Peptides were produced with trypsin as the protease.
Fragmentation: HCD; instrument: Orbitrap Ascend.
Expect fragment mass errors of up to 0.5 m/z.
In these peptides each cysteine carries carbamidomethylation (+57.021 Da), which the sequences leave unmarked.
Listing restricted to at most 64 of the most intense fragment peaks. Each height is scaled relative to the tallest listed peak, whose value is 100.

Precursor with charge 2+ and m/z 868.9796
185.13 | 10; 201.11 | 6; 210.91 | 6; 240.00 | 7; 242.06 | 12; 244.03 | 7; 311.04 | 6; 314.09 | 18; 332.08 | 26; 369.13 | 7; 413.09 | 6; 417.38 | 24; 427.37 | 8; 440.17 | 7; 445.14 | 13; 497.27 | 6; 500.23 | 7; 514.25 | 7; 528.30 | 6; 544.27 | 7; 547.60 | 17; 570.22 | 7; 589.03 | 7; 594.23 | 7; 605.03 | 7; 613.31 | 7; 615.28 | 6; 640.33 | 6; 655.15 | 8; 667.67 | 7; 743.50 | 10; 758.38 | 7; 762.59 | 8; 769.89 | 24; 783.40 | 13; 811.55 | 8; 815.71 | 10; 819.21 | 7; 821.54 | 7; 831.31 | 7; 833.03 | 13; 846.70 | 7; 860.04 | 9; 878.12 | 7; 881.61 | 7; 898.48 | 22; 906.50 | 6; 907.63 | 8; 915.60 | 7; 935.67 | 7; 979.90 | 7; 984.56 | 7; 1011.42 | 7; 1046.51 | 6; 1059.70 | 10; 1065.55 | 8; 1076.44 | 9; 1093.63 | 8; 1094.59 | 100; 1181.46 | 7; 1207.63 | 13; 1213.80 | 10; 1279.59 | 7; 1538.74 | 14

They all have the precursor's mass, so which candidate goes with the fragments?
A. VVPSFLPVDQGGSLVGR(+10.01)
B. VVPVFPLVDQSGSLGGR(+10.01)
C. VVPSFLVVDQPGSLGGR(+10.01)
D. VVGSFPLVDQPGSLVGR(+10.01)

VVPSFLPVDQGGSLVGR(+10.01), listed as A. Matches among the b and y ions: 11 for A, 7 for B, 9 for C and 5 for D.

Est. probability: 0.99
Marked peaks:
185.13	y(1)
242.06	y(2)
547.60	y(11) 2+
615.28	a(6)
769.89	y(15) 2+
783.40	y(8)
811.55	a(8)
821.54	b(8)-H2O
860.04	precursor-H2O 2+
898.48	y(9)
1065.55	b(10)-NH3
1094.59	y(11)
1207.63	y(12)
1538.74	y(15)